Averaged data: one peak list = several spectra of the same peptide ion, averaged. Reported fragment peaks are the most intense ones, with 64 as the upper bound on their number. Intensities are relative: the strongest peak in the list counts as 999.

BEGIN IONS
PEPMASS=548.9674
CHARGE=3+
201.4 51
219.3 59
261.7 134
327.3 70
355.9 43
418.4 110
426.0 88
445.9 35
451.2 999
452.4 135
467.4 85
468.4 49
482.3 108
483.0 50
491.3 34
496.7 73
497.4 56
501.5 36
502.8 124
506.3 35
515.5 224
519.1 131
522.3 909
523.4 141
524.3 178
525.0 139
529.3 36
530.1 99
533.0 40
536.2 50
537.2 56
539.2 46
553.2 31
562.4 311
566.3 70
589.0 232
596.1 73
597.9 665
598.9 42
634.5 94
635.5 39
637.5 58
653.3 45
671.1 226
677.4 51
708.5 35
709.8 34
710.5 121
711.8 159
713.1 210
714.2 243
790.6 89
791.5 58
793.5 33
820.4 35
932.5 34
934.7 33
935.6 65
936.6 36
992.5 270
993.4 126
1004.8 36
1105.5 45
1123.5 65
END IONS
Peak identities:
y1	451.2
y2	522.3
y2^2+	261.7
y3	653.3
y3^2+	327.3
y4	710.5
y4^2+	355.9
y6^2+	506.3
b2	519.1
b3	634.5
b4	820.4
b5	935.6
b6	992.5
b6^2+	496.7
b7	1123.5
b7^2+	562.4
b8^2+	597.9
b7-H2O	1105.5
b8-H2O^2+	589.0
a2	491.3
y1 13C	452.4
y2 13C	523.4
b3 13C	635.5
b5 13C	936.6
b6 13C	993.4
Putative IDs:
1. [iTRAQ8plex]-TIDWDGMAK[iTRAQ8plex] 0.99
Modified residues: an iTRAQ 8-plex tag on the N-terminus and an iTRAQ 8-plex tag on K9; Monoisotopic mass: 1643.8803 Da; Matched intensity: 60%; Bonds covered: 7 of 8

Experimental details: The sample analysed here came from Arabidopsis thaliana. Acquired with CID fragmentation. Expect fragment mass errors of up to 0.5 m/z.